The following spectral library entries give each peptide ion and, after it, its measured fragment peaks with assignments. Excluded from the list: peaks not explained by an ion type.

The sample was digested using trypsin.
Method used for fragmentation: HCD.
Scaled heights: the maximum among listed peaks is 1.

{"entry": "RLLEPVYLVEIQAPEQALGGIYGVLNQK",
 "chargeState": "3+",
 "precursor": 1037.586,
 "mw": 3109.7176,
 "productMz": [127.09,129.10,130.09,136.08,147.11,169.13,197.13,199.11,200.10,201.13,227.10,229.12,242.15,301.19,355.16,372.19,389.22,426.20,436.26,492.80,502.30,512.33,539.29,542.34,606.86,658.40,708.45,762.95,821.46,871.51,984.60,991.56,1048.59,1083.67,1161.67,1212.71,1232.72,1325.79,1453.85,1524.89,1586.86],
 "i": [0.18,0.71,0.21,0.78,0.41,0.18,0.31,0.15,0.17,0.15,0.31,0.24,0.23,1.00,0.60,0.17,0.41,0.56,0.23,0.53,0.49,0.26,0.20,0.31,0.24,0.40,0.35,0.17,0.58,0.60,0.70,0.32,0.85,0.43,0.39,0.91,0.24,0.35,0.35,0.76,0.59],
 "ion": ["b2-NH3 2+","y1-H2O","y1-NH3","imm. Y","y1","PV-CO internal","PV internal","EP-CO internal","QA internal","VE-CO internal","EP internal","VE internal","IQ internal","y5 2+","PEQ internal","y3-NH3","y3","QAPE internal","b7 2+","b8 2+","y4","b4","PEQAL internal","b9 2+","b10 2+","y6","b6","b13 2+","y7","b7","b8","y9","y10","b9","y11","b10","y12","b11","b12","b13","y15"]}
Certainty: 90%